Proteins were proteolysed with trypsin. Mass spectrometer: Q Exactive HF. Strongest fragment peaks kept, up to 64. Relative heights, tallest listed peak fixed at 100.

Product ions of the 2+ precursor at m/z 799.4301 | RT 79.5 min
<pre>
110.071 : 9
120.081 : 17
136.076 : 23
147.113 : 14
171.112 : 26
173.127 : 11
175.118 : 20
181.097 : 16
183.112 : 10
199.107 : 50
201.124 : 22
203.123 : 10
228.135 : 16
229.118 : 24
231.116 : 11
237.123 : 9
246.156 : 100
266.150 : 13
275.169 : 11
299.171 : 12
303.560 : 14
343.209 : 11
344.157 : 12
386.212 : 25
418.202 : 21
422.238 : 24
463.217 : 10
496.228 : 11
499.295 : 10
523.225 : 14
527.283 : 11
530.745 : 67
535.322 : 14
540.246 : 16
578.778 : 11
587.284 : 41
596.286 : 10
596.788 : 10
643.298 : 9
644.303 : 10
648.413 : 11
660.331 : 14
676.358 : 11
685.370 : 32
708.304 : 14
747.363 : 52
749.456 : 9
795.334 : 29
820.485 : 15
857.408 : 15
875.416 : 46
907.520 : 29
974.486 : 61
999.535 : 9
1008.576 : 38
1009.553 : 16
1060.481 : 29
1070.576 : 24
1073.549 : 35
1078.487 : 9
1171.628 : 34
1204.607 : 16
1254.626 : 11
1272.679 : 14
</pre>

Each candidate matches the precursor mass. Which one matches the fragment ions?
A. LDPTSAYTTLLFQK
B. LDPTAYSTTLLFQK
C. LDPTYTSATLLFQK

C fits best. b and y ions matched to peaks: 10 for A, 10 for B and 13 for C.

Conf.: 99%
Annotation: Imm-F 120.081; Imm-Y 136.076; y(1) 147.113; a(2) 201.124; b(2) 229.118; y(2) 275.169; y(3) 422.238; PTYT internal 463.217; y(4) 535.322; y(5) 648.413; y(12)-H2O++ 676.358; y(12)++ 685.370; y(6) 749.456; y(7) 820.485; y(8) 907.520; y(9) 1008.576; y(10) 1171.628; y(11) 1272.679